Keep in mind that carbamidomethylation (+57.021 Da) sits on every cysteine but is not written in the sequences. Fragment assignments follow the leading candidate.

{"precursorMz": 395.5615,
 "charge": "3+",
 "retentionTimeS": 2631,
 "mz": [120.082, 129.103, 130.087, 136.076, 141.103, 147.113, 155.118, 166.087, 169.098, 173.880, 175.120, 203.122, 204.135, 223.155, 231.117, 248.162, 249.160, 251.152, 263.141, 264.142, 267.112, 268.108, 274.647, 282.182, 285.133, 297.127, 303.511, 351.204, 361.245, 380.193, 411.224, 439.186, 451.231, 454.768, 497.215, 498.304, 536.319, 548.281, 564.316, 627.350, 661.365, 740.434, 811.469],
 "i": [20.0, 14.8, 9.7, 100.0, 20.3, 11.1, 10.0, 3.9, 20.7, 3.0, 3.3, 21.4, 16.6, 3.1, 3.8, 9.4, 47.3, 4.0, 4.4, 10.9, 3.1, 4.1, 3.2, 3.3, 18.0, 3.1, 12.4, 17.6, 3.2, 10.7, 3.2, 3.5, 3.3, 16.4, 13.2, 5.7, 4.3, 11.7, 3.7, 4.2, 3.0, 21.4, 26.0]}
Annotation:
129.103,y1-H2O
130.087,y1-NH3
136.076,imm. Y
141.103,internal PA-CO
147.113,y1
169.098,internal PA
223.155,internal HL-CO
248.162,y2
249.160,a2
251.152,internal HL
267.112,internal EH
282.182,internal PAL
303.511,y8+++
361.245,y3
380.193,internal LEH
411.224,internal PALE
451.231,internal ALEH
454.768,y8++
498.304,y4
548.281,internal PALEH
627.350,y5
661.365,internal PALEHL
740.434,y6
811.469,y7
Sequence: LYPALEHLTK
Confidence in the match: 99%
Monoisotopic mass: 1183.6601 Da
Precursor mass error: +2.2 ppm
Explained intensity: 69%
Cleavages seen: 8 of 9
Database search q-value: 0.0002
Protein match: Fumarate hydratase class II (fumC, Q579Q3)
Position in protein: 160-169
Organism: Brucella abortus
Neutral mass: 1183.663 Da

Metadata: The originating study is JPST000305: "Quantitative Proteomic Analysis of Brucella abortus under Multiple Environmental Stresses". Sample: Brucella abortus. Experimental condition: strain: 104-M; material: cells. Proteolysis was carried out with trypsin. The peptides were measured on Q Exactive.